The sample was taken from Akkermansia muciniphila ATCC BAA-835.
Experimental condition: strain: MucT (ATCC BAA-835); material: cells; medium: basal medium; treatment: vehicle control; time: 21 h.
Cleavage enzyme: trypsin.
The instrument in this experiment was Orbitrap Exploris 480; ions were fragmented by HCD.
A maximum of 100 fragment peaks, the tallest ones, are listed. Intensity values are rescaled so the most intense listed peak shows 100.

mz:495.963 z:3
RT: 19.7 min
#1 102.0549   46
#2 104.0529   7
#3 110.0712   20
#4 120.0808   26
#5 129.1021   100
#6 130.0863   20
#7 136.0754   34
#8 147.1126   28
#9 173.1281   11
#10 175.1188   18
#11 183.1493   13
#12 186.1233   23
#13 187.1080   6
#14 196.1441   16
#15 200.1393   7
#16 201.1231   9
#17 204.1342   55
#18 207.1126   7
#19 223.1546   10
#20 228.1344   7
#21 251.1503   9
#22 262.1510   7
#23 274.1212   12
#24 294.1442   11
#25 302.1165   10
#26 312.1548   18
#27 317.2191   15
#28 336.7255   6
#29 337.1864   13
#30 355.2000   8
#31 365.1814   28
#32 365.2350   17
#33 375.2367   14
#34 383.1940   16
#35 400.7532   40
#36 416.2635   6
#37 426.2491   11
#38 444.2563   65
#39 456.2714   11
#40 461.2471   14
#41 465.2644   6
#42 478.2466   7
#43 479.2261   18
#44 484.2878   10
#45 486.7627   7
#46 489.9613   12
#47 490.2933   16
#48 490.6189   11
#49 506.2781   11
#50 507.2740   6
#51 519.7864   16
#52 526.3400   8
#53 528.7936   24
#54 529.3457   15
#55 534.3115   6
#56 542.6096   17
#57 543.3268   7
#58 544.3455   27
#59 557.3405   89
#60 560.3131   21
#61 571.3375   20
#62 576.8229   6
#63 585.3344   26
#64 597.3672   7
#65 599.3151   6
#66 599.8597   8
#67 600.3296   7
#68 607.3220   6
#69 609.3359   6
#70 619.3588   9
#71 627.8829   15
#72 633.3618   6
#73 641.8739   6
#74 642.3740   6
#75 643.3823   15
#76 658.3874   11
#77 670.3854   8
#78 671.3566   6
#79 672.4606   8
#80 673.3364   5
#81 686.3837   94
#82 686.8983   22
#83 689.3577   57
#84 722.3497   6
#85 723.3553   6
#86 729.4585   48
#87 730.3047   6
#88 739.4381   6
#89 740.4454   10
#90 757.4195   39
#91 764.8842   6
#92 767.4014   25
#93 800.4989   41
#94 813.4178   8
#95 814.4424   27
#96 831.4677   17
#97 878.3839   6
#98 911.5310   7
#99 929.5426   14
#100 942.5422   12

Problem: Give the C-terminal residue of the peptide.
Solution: K = lysine.

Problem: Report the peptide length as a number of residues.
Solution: Its length is 14 residues.

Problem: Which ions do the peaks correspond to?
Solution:
102.0549,immonium E
129.1021,y1-H2O
130.0863,y1-NH3
147.1126,y1
173.1281,int. LS-CO
186.1233,y2-H2O
187.1080,y2-NH3
200.1393,int. NL-CO
201.1231,int. LS
204.1342,y2
228.1344,int. NL
317.2191,y3
336.7255,y6^2
365.2350,y7^2
400.7532,y8^2
416.2635,a4
426.2491,b4-H2O
444.2563,b4
456.2714,y9-H2O^2
489.9613,prec-H2O^3
490.2933,prec-H2O^3 13C
519.7864,b10-H2O^2
528.7936,b10^2
529.3457,a5
544.3455,y5
557.3405,b5
576.8229,b11-NH3^2
585.3344,b11^2
600.3296,y12-NH3^2
633.3618,b12-NH3^2
641.8739,b12^2
642.3740,b12^2 13C
658.3874,a6
670.3854,b13^2
686.3837,b6
729.4585,y7
757.4195,b7
800.4989,y8
814.4424,b8
911.5310,y9-H2O
929.5426,y9
942.5422,b9

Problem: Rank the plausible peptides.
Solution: RLSSLEAGKNLLGK
ID confidence: 0.99
Apparently also in the isolation window: KINDGAYDTMISR [z=3] - y1 175.1188, y2 262.1510, y3 375.2367, y4 506.2781, b6 599.3151, y5 607.3220, y6 722.3497